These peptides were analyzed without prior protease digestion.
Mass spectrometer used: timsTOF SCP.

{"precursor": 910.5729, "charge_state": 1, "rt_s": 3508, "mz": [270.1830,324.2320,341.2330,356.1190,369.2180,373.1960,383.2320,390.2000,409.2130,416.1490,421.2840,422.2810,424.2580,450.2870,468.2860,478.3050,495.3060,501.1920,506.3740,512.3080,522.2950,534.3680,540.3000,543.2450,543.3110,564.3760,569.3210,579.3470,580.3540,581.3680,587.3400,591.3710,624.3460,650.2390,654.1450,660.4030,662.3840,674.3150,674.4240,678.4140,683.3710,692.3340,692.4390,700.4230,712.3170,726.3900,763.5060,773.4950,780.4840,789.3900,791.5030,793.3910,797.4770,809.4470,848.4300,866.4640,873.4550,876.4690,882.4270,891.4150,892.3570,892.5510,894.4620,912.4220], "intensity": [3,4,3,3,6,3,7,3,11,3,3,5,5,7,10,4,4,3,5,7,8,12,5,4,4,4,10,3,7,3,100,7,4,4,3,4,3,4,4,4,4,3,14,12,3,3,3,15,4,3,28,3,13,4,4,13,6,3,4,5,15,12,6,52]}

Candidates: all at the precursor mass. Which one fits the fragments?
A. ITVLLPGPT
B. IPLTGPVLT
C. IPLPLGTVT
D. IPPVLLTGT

Option C.

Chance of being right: 99%
Assigned peaks: b3 at 324.2320, int. PLGT at 369.2180, b4 at 421.2840, int. PLGTV at 468.2860, int. PLPLG at 478.3050, a5 at 506.3740, b5 at 534.3680, y6-H2O at 569.3210, int. PLPLGT at 579.3470, y6 at 587.3400, b6 at 591.3710, b7-H2O at 674.4240, b7 at 692.4390, y7 at 700.4230, a8 at 763.5060, b8-H2O at 773.4950, b8 at 791.5030, y8 at 797.4770, parent-H2O at 892.5510